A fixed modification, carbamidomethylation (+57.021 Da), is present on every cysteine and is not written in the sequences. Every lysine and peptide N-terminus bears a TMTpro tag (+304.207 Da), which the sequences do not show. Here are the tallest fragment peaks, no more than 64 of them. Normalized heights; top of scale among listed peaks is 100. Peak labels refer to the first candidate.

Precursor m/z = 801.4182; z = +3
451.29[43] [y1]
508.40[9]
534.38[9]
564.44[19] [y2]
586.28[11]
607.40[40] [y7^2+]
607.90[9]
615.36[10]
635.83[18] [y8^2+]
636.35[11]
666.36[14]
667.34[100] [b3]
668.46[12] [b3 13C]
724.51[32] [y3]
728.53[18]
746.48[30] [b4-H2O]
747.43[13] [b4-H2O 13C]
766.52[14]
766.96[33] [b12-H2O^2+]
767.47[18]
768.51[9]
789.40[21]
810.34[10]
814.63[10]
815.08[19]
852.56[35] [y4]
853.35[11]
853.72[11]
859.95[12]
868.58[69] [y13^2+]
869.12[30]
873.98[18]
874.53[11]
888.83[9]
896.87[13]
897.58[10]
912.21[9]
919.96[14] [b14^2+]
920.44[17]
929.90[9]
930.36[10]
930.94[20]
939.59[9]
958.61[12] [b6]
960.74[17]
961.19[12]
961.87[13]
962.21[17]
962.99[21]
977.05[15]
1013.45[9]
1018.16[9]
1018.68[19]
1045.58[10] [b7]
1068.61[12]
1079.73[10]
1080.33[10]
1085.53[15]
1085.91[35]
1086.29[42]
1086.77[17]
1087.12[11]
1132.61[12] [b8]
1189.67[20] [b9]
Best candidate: CTTPPPSSGPTYQCLK
Assignment confidence: firm, 99%
PTMs: only the fixed ones
Error: +2.5 ppm
Share of listed intensity explained: 43%
Protein: Plasminogen (PLG, P12545)
Residues: 262-277
Species: Macaca mulatta

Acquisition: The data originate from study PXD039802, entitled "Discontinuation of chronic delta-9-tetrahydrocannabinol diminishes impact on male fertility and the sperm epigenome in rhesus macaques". Sample organism: Macaca mulatta. Sample conditions: run type: fraction series; material: seminal fluid; mixed conditions: pre-THC, moderate THC, heavy THC and post-discontinuation samples plus pooled reference. The peptides come from proteins digested with trypsin. Measurements were performed with Orbitrap Fusion as the instrument. Fragment masses are of low resolution, good to about 0.5 m/z.